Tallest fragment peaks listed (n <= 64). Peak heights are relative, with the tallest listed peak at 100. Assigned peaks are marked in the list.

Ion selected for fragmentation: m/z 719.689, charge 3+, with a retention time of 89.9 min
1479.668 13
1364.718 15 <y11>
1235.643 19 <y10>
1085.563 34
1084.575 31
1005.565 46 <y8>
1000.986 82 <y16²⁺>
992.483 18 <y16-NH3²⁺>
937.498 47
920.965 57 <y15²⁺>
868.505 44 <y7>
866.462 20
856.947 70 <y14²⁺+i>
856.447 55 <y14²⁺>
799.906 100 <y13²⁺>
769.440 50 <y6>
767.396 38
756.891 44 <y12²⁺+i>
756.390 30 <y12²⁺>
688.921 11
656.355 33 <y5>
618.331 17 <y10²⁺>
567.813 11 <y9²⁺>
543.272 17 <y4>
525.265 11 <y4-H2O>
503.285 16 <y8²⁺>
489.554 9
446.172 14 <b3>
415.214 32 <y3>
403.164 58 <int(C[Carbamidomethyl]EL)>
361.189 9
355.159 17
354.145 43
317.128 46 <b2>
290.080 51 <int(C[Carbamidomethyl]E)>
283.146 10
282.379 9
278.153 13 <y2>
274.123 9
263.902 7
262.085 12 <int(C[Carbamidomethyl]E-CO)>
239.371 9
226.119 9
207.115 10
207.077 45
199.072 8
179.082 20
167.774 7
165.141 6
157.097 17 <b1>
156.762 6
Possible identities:
#1 [Carbamyl]-IC[Carbamidomethyl]ELSFETEHVLLQHMK (99%)
Modifications: carbamylation on the N-terminus and carbamidomethylation on C2
Bonds covered: 15 of 16
Source protein: Zinc finger protein 280D (ZNF280D, Q6N043)
Protein positions: 392-408
Taxon: Homo sapiens
Measured neutral mass: 2156.045 Da

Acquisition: Derived from Homo sapiens. Recorded for this sample: strain: U2OS; treatment: hydroxyurea; time: 2 h; extract: His10-SUMO-2 conjugate purification (denaturing). The peptides come from proteins digested with trypsin. Precursor fragmentation: HCD.